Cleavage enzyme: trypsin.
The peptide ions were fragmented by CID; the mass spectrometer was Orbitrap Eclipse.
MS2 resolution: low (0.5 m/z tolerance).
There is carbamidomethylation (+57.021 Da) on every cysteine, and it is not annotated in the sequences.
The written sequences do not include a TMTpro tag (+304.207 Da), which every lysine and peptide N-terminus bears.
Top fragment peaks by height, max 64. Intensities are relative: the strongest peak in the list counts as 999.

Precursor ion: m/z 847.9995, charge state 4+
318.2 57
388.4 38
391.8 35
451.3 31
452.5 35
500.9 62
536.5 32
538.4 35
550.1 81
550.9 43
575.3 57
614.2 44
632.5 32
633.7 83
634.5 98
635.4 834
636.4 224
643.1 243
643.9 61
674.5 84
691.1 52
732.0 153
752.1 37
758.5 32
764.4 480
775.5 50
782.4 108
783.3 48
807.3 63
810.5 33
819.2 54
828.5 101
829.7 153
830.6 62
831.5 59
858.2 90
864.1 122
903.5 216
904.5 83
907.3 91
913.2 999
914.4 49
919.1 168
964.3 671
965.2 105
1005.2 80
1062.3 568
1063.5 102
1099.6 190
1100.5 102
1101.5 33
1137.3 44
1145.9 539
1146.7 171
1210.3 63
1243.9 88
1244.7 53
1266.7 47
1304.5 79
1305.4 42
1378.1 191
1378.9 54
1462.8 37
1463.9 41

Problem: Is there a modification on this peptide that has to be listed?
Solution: No reportable modification.

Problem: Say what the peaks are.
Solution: y1 +K 451.3; y2 +S 538.4; y3 +P 635.4; y3++ 318.2; y4 +F 782.4; y4++ 391.8; y9 1266.7; y9++ 633.7; y11 +PV 1462.8; y12+++ +K 632.5; y16++ 1145.9; y16+++ 764.4; y18++ +PV 1243.9; y18+++ 829.7; b3 +AQA 575.3; b4 +V 674.5; b5 +T 775.5; b6 +Q 903.5; b8 +PV 1099.6; b13++ 964.3; b15++ +PV 1062.3; b18++ +PAQ 1210.3; b20++ +ST 1304.5; b21++ +F 1378.1; y7++ or b8++ 550.1; y11++ or y15+++ 732.0; y3 isotope 636.4; y4 isotope 783.3; b6 isotope 904.5; b8 isotope 1100.5; y11 isotope 1463.9

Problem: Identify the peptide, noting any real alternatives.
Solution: AQAVTQPVPLANKPVPAQSTFPSK [0.99]

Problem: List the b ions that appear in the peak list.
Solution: b3, b4, b5, b6, b8, b13, b15, b18, b20 and b21.

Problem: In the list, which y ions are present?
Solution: y1, y2, y3, y4, y9, y11, y12, y16 and y18.

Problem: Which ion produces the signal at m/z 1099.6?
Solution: That peak, m/z 1099.6, is b8: the first 8 residues (AQAVTQPV), charge 1+.

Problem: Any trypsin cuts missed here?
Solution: No, none.